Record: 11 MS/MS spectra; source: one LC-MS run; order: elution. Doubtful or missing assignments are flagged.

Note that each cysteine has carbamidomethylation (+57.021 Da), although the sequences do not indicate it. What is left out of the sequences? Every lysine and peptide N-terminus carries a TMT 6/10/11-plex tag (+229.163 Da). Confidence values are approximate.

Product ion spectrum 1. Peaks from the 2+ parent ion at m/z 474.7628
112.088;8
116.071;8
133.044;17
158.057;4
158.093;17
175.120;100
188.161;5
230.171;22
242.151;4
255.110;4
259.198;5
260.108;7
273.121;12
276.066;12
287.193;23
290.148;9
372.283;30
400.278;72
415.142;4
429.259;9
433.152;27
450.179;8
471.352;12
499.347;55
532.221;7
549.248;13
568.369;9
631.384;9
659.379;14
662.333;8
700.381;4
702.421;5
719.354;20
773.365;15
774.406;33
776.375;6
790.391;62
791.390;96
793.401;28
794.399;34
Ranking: unknown

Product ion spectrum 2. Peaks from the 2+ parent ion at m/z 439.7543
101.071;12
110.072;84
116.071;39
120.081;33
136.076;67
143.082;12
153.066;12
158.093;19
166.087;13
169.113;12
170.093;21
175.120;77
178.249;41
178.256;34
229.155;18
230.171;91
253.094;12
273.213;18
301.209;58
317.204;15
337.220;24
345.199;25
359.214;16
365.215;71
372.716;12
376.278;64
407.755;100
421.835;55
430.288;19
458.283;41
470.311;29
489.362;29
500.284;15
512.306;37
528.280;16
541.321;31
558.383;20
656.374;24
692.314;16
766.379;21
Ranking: not identified

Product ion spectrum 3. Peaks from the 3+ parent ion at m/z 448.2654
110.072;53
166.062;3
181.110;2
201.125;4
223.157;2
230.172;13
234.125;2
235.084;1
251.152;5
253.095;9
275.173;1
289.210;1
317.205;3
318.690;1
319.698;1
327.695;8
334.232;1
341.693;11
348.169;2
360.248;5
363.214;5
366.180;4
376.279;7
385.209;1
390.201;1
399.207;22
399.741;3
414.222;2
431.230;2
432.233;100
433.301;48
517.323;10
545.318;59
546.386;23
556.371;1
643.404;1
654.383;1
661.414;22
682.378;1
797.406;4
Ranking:
1. SDLHDIGK [99%]
Calculated mass: 1341.7658 Da
Error: +6.4 ppm
Peak identities: {"110.07": "Imm-H", "223.16": "LH-CO internal", "230.17": "whole tag", "251.15": "LH internal", "253.10": "HD internal", "289.21": "a1", "317.21": "b1", "341.69": "b4++", "366.18": "DLH internal", "376.28": "y1", "390.20": "b5-H2O++", "399.21": "b5++", "399.74": "y5++", "414.22": "b2-H2O", "432.23": "b2", "433.30": "y2", "517.32": "a3", "545.32": "b3", "546.39": "y3", "643.40": "y4-H2O", "654.38": "a4", "661.41": "y4", "682.38": "b4", "797.41": "b5"}

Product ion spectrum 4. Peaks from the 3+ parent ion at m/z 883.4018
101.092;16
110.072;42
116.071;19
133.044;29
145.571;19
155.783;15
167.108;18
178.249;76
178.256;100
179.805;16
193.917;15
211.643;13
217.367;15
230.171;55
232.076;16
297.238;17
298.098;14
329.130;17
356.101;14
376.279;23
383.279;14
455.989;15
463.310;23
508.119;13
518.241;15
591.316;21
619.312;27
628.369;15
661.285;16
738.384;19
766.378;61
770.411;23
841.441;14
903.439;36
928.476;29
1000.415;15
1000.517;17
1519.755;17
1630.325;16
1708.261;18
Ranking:
1. TQCFHCEEPACASACFSK [99%]
Calculated mass: 2647.1693 Da
Error: +5.4 ppm
Peak identities: {"110.07": "Imm-H", "133.04": "Imm-C(cam)", "230.17": "whole tag", "329.13": "PAC internal", "376.28": "y1", "463.31": "y2", "591.32": "a3", "619.31": "b3", "661.29": "b8++", "738.38": "a4", "766.38": "b4", "770.41": "y4", "841.44": "y5", "903.44": "b5", "928.48": "y6"}

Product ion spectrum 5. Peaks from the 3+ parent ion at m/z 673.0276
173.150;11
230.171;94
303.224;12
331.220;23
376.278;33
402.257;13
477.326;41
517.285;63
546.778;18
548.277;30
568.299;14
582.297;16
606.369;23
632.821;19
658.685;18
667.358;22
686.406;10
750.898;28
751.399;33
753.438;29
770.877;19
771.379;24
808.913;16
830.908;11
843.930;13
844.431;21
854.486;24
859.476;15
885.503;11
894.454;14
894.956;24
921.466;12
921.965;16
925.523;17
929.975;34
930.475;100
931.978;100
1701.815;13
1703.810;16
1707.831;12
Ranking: none found

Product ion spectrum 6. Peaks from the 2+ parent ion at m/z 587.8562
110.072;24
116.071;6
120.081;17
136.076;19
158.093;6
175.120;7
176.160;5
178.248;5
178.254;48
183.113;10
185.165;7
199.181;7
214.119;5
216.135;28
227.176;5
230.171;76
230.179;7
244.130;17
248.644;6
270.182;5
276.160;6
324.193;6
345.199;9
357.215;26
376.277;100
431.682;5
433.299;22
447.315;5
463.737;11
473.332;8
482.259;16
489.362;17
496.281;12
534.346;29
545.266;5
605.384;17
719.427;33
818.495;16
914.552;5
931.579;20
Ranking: unassigned

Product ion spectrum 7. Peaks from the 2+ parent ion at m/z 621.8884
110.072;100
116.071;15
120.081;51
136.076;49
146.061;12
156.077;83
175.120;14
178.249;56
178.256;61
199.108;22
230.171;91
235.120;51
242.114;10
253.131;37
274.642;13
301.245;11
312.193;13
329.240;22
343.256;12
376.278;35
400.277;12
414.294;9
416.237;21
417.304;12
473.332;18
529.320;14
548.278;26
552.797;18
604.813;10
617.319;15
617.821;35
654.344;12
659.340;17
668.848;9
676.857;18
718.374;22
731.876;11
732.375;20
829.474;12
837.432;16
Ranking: no reliable match

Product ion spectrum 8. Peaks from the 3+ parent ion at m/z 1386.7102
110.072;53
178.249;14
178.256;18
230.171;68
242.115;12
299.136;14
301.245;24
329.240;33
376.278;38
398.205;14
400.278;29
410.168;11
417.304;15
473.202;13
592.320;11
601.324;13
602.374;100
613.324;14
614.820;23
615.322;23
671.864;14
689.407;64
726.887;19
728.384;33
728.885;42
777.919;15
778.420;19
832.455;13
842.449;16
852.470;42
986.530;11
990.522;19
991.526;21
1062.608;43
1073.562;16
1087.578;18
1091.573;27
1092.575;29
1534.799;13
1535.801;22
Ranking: unassigned

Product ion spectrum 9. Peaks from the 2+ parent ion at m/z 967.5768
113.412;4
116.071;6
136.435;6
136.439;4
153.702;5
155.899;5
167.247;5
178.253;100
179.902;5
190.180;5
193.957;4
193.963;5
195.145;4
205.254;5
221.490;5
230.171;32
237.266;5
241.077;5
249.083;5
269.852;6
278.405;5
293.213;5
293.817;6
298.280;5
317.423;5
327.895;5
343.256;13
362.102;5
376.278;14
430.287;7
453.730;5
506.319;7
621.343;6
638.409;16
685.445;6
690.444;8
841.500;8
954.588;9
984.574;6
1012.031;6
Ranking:
1. ISSPVQLVAGDYVK [90%]
Calculated mass: 1933.1290 Da
Error: +5.2 ppm
Peak identities: {"230.17": "whole tag", "343.26": "b1", "376.28": "y1", "430.29": "b2", "638.41": "y3", "841.50": "b6", "954.59": "b7"}

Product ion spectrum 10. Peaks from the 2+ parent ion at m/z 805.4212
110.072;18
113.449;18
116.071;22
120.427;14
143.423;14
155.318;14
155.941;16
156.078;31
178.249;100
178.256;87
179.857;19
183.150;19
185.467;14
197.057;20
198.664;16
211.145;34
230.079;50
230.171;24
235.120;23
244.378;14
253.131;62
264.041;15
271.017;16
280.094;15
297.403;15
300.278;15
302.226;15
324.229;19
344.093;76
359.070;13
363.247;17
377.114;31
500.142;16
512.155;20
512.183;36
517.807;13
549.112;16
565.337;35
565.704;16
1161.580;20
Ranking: no reliable match

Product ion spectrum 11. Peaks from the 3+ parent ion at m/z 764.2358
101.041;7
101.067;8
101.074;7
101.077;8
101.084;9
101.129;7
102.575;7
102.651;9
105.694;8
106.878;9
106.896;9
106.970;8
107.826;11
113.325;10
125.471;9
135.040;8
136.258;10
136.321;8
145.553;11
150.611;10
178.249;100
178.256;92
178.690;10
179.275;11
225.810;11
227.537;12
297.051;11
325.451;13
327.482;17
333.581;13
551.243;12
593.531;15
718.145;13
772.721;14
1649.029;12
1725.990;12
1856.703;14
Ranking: none found

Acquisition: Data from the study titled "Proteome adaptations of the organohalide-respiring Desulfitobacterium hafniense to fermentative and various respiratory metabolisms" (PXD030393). The sample was sourced from Desulfitobacterium hafniense DCB-2. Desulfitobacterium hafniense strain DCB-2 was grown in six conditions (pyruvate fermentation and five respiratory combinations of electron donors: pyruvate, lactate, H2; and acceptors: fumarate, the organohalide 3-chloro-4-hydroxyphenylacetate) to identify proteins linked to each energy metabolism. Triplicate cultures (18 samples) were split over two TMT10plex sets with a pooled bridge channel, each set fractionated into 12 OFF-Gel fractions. Cell pellets sonicated, SDS-solubilised, FASP digestion with Lys-C/trypsin, TMT10plex labelling, pooled, OFF-Gel fractionation into 12 fractions; nano RP C18 LC on Orbitrap Fusion Lumos, top-speed DDA with HCD. Conditions of this sample: strain: DCB-2; material: cells; extract: OFF-Gel peptide fraction; fraction: 05. The proteins were cleaved with trypsin. Instrument = Orbitrap Fusion Lumos; fragmentation = HCD.